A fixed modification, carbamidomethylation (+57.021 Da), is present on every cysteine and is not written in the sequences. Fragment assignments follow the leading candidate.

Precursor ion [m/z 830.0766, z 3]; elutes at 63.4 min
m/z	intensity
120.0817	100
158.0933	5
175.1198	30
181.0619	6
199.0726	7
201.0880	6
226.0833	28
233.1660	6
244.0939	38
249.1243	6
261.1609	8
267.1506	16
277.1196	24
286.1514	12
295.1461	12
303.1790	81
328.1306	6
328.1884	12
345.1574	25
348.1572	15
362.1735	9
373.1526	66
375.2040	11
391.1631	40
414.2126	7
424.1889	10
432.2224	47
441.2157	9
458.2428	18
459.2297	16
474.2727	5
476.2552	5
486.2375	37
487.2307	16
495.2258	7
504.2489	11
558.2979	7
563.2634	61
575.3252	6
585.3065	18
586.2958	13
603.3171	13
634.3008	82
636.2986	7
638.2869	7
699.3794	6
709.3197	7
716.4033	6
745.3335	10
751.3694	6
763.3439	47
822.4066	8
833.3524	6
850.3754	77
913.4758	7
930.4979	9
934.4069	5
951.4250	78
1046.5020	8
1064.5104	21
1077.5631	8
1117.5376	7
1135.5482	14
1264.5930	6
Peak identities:
- F immonium, 120.0817
- y1-NH3, 158.0933
- y1, 175.1198
- int(EA), 201.0880
- b2-H2O, 226.0833
- int(FL-CO), 233.1660
- b2, 244.0939
- int(FE-CO), 249.1243
- int(FL), 261.1609
- int(FF-CO), 267.1506
- int(FE), 277.1196
- y2-NH3, 286.1514
- int(FF), 295.1461
- y2, 303.1790
- int(VLD), 328.1884
- int(FEA), 348.1572
- int(DVF), 362.1735
- b3-H2O, 373.1526
- int(NFL), 375.2040
- b3, 391.1631
- y3-H2O, 414.2126
- int(FFE), 424.1889
- y3, 432.2224
- int(NFLV), 474.2727
- a4, 476.2552
- b4-H2O, 486.2375
- int(FFEA), 495.2258
- b4, 504.2489
- y4, 563.2634
- a5, 575.3252
- b5-H2O, 585.3065
- b5-NH3, 586.2958
- b5, 603.3171
- y5, 634.3008
- b6-NH3, 699.3794
- b6, 716.4033
- y6-H2O, 745.3335
- y6, 763.3439
- y7-NH3, 833.3524
- y7, 850.3754
- b8-NH3, 913.4758
- b8, 930.4979
- y8-NH3, 934.4069
- y8, 951.4250
- y9-H2O, 1046.5020
- y9, 1064.5104
- b9, 1077.5631
- y10-H2O, 1117.5376
- y10, 1135.5482
- y11, 1264.5930
Putative IDs: {"ENFLVLDVFFEALTSEAMEQR": "99%"}
Elemental formula: C112H170N26O36S
Explained intensity: 89%
Bonds covered: 18 of 20
Protein: Acid-sensing ion channel 4 (ASIC4, Q96FT7)

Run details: Sample species: Homo sapiens. Proteolysis: trypsin. The method of fragmentation was HCD.